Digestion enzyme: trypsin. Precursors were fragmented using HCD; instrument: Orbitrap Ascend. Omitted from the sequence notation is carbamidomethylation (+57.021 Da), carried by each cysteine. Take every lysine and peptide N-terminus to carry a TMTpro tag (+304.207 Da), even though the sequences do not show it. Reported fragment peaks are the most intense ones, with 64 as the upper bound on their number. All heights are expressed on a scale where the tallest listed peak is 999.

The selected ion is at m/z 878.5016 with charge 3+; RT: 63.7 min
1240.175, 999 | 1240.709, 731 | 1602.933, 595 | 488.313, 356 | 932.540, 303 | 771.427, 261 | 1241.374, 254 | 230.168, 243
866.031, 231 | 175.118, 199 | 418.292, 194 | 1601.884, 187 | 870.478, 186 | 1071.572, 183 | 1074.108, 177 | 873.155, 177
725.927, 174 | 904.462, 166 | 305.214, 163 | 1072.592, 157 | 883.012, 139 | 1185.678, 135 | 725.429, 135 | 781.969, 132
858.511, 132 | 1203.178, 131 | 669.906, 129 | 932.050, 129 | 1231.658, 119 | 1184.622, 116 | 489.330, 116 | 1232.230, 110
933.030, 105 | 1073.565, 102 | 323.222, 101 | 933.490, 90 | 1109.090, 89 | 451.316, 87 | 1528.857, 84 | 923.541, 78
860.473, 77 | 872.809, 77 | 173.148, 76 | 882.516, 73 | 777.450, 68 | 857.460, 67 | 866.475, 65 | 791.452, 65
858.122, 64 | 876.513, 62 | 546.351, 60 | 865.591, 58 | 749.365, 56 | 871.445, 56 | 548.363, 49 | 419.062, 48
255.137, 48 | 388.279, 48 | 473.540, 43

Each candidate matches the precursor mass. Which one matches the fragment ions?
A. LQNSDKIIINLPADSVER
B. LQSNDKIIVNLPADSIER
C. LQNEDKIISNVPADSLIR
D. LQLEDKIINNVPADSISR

Result: C, LQNEDKIISNVPADSLIR. The b and y ion matches total 3 for A, 3 for B, 11 for C and 3 for D.

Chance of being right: 0.99
Ion assignments: 175.118 = y1, 305.214 = cleaved tag, 418.292 = b1, 488.313 = y4, 546.351 = b2, 725.429 = b7++, 725.927 = b7++ 13C, 771.427 = y7, 781.969 = b8++, 882.516 = b10++, 883.012 = b10++ 13C, 904.462 = b5, 923.541 = b11-NH3++, 932.050 = b11++, 1071.572 = y10